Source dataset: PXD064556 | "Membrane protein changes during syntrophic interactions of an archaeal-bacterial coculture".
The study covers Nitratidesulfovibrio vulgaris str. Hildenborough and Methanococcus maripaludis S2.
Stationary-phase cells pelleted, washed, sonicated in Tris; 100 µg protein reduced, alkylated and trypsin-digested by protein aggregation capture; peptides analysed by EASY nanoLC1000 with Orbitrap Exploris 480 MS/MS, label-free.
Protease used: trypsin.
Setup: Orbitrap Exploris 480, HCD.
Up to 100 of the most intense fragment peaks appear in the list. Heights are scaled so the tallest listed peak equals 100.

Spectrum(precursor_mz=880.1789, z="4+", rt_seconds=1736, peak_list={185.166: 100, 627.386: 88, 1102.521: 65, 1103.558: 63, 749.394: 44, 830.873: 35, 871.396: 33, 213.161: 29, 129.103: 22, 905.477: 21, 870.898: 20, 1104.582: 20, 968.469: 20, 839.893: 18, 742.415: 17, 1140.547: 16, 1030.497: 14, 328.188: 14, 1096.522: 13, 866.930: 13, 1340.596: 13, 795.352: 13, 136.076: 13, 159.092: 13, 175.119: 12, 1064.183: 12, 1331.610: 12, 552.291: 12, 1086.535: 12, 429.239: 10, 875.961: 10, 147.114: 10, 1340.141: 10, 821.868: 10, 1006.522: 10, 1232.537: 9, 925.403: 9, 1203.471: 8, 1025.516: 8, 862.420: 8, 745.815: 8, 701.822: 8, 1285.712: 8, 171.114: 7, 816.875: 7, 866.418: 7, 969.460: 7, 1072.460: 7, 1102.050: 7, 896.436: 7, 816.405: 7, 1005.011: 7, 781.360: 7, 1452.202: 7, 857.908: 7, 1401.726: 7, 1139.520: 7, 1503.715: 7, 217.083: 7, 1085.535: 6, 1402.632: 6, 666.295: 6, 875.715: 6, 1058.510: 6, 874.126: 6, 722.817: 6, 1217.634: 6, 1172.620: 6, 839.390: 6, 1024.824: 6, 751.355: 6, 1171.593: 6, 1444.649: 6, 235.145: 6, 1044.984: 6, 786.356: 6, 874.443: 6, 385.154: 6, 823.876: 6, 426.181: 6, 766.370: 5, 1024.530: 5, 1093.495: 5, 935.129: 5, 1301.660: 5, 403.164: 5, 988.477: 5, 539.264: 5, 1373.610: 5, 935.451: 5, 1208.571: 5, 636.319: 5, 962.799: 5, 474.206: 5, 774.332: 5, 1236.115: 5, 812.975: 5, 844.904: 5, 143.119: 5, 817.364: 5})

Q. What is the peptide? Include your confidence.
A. VIDTWTDSEGNKYYITKGDNNPTYDPELIR
Confidence: 99%

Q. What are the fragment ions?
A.
imm(Y): 136.076
imm(W): 159.092
y1: 175.119
a2: 185.166
b2: 213.161
internal DT: 217.083
b3: 328.188
internal DTW-H2O: 385.154
internal DTW: 403.164
b4: 429.239
y9 2+: 552.291
y5: 627.386
y6: 742.415
y14 2+: 816.405
y15 2+: 866.930
y23 3+: 896.436
y7: 905.477
y25 3+: 968.469
y17 2+: 1005.011
y8: 1006.522
y26 3+: 1030.497
y27 3+: 1064.183
y18 2+: 1086.535
y28 3+: 1102.521
y9: 1103.558
y10: 1217.634
y21 2+: 1236.115
y25 2+: 1452.202
y13: 1503.715

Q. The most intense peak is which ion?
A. m/z 185.166 is assigned as a2, that is, the first 2 residues (VI), charge 1+, minus CO.

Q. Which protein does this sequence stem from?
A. Microsomal signal peptidase 21 KD subunit (MMP0387, Q6M084, Methanococcus maripaludis), residues 122 to 151.

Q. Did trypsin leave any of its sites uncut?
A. 2, located after K12 and K17.

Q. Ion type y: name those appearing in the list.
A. y1, y5, y6, y7, y8, y9, y10, y13, y14, y15, y17, y18, y21, y23, y25, y26, y27 and y28.